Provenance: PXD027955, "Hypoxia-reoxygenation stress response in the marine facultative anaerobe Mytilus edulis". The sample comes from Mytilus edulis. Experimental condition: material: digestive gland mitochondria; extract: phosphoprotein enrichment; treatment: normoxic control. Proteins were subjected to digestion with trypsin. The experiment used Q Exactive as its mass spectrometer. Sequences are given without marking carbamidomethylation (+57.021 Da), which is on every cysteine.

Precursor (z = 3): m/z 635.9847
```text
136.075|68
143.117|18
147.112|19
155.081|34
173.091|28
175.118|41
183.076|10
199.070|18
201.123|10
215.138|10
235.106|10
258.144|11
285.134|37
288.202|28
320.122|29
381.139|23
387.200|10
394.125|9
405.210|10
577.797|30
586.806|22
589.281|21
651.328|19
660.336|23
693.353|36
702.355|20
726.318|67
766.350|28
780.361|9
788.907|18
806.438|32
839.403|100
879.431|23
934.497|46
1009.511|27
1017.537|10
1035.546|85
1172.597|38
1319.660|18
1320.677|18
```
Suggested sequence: EAESAVFHTQLFEELR
Conf.: secure, 99%
Elemental formula: C85H128N22O28 | Calculated mass: 1904.9268 Da | Intensity explained: 49% | Bond coverage: 9 of 15 | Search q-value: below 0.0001 | From protein: Pyruvate kinase (MEDL_53070, A0A8S3U4G4) | Residues: 455-470 | Taxon: Mytilus edulis | Neutral mass: 1904.932 Da | Stretches of unproven order: E1-E3, S4-V6, F12-E14
Peak assignments: 175.118 y1, 288.202 y2, 693.353 y5, 806.438 y6, 934.497 y7, 1035.546 y8, 1172.597 y9, 586.806 y9^2, 1319.660 y10, 660.336 y10^2, 788.907 y13^2, 1017.537 y8-H2O, 577.797 y9-H2O^2, 651.328 y10-H2O^2, 183.076 b2-H2O, 173.091 a2, 258.144 internal SAV, 285.134 internal FH, 405.210 internal SAVF